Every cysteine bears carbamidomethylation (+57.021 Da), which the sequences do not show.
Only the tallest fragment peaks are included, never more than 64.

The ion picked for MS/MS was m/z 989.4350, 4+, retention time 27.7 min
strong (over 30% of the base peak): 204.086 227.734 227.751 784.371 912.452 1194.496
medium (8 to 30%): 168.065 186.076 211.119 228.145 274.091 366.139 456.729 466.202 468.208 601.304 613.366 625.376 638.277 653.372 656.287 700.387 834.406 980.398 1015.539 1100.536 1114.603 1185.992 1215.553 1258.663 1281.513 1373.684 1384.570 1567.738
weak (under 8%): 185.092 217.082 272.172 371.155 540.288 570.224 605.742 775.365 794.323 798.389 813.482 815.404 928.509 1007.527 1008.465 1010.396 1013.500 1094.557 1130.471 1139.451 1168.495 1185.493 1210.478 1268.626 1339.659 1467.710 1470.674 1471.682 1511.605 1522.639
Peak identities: 272.17 (y2 +PR), 601.30 (y5 +NQS), 815.40 (y7 +DV), 912.45 (y8 +P), 456.73 (y8(2+)), 1013.50 (y9 +T), 1100.54 (y10 +S), 1215.55 (y11 +D), 1470.67 (y14 +PSA), 1567.74 (y15 +P), 784.37 (y15(2+)), 466.20 (b5), 794.32 (b8 +PCA), 1010.40 (b10 +SE), 1139.45 (b11 +E), 570.22 (b11(2+)), 1210.48 (b12 +A), 605.74 (b12(2+)), 1281.51 (b13 +A), 1511.61 (b15 +TE), 1130.47 (b23(2+)), 1194.50 (b24(2+) +Q), 775.37 (y15-H2O(2+)), 1185.49 (b24-H2O(2+)), 1185.99 (b24-NH3(2+)), 185.09 (PS internal), 217.08 (SE internal), 371.16 (PSAD internal), 468.21 (PPSAD internal), 1471.68 (y14+i)
ID: EGAHAPCASEEAATESSESGSTLQPPSADSTPDVNQSPR
Posterior probability: 90%
Elemental formula: C158H248N48O69S
Mass error: +0.4 ppm
Explained intensity: 48%
Looks chimeric with: ARPSQLPEQSSSAQQNGSVSDISPVQAAK [z=3] - 228.15 (b2), 540.29 (b5), 613.37 (y6), 653.37 (b6), 813.48 (y8), 928.51 (y9), 1007.53 (b9), 1015.54 (y10), 1094.56 (b10), 1114.60 (y11), 1258.66 (y13), 1268.63 (b12), 1339.66 (b13), 1467.71 (b14)

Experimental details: Proteins were subjected to digestion with trypsin. The peptide ions were fragmented by HCD.